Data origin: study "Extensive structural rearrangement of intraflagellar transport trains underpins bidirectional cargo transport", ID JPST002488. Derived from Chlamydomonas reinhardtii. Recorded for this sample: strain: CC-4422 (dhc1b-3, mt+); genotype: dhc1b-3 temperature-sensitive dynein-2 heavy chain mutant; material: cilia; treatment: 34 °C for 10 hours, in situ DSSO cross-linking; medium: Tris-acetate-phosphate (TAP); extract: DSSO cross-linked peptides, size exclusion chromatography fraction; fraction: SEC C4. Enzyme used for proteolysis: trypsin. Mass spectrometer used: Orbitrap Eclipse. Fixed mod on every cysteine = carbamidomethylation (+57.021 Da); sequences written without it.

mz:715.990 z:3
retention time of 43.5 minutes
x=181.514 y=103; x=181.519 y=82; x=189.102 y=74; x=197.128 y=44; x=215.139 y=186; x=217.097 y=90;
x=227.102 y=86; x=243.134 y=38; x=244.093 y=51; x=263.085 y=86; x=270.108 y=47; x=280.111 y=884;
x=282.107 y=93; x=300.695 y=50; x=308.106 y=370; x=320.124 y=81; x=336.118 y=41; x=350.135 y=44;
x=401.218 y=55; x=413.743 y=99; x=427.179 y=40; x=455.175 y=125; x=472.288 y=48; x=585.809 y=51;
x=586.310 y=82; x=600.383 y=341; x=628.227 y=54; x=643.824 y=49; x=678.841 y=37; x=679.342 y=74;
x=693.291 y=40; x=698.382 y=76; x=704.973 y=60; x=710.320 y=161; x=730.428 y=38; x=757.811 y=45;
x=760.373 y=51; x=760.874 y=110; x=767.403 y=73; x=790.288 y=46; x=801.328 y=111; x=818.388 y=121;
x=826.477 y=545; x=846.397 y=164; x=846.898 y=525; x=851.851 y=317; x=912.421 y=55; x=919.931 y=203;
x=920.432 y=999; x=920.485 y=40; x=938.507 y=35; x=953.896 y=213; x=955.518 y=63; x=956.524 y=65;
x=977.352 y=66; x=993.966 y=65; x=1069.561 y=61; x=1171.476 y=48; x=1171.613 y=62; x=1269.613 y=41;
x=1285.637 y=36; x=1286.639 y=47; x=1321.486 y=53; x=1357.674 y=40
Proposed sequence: CFFGDYADTNEPEPSLRK (near certain)
Modified residues: only the fixed ones; Calculated mass: 2144.9473 Da; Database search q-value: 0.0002; Protein match: AAA+ ATPase domain-containing protein (CHLRE_16g685450v5, A0A2K3CUR8); Residues: 2443-2460; Order taken from the database: C1-F2, G4-D5, P12-E13, P14-K18
Peak assignments: 280.11 a(2); 826.48 y(7); 308.11 b(2); 600.38 y(5); 919.93 y(16)^2+; 846.40 y(15)^2+; 710.32 p-NH3^3+; 455.18 b(3); 413.74 y(7)^2+; 227.10 int. EP; 320.12 int. FGD; 956.52 y(8) isotope; 955.52 y(8); 1069.56 y(9); 585.81 y(10)^2+; 244.09 int. NE; 760.37 y(13)^2+; 300.70 y(5)^2+; 1286.64 y(11) isotope; 790.29 b(6); 350.14 int. DYA; 336.12 int. GDY; 427.18 a(3); 678.84 y(12)^2+; 1285.64 y(11)